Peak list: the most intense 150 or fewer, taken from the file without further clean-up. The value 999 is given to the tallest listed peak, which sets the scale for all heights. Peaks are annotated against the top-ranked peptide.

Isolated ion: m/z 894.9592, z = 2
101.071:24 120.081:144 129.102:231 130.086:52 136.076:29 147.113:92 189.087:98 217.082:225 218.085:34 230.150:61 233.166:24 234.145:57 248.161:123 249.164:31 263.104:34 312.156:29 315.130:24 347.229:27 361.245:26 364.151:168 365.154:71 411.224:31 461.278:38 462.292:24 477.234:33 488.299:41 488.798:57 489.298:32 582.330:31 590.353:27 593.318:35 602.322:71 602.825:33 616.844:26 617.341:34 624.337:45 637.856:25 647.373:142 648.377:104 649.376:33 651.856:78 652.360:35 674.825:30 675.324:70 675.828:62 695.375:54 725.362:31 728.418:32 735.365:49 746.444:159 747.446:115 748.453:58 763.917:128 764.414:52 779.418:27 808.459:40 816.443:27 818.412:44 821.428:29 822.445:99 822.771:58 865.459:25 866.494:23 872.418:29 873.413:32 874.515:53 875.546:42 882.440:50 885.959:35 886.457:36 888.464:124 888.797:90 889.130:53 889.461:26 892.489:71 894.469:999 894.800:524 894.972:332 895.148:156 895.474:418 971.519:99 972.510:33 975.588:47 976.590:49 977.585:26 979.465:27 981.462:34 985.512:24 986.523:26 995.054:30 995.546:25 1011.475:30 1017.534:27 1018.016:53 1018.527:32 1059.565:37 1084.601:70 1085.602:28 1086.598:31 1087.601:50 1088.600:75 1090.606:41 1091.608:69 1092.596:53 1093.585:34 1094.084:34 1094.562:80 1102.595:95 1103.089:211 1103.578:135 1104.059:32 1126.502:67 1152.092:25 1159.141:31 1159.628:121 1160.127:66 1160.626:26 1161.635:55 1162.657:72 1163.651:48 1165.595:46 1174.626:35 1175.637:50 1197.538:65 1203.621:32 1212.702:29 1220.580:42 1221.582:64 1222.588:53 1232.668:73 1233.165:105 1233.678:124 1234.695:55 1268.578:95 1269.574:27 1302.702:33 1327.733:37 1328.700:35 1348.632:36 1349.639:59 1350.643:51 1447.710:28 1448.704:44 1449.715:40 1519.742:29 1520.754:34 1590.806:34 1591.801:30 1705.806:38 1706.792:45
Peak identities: 147.113 -> y1; 234.145 -> y2; 347.229 -> y3; 461.278 -> y4; 624.337 -> y5; 695.375 -> y6; 808.459 -> y7; 971.519 -> y8; 1084.601 -> y9; 1212.702 -> y10; 1327.733 -> y11; 763.917 -> y14^2+; 821.428 -> y15^2+; 263.104 -> b2; 818.412 -> b8; 981.462 -> b9; 1094.562 -> b10; 1165.595 -> b11; 129.102 -> y1-H2O; 130.086 -> y1-NH3; 885.959 -> precursor-H2O^2+; 315.130 -> int DAGA; 120.081 -> imm. F; 136.076 -> imm. Y; 764.414 -> y14^2+ isotope; 886.457 -> precursor-H2O^2+ isotope; 1085.602 -> y9 isotope; 1086.598 -> y9 2nd isotope
Proposed peptide: FDAGADKLYLAYNLSK, highly likely
Matched intensity: 16%; Backbone bonds with an ion: 13 of 15; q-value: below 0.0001; Source protein: Tetratricopeptide TPR_1 repeat-containing protein (Celly_2415, F0RHG6); Position in protein: 132-147; Observed mass: 1787.904 Da

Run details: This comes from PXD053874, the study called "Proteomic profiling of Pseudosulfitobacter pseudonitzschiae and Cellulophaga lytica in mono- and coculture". Organisms in this study: Cellulophaga lytica and Pseudosulfitobacter pseudonitzschiae. Recorded for this sample: material: cells from agar colonies; medium: RMAR agar (1.2% agar). Proteolysis: trypsin. Spectra were recorded on Orbitrap Exploris 480 using HCD fragmentation.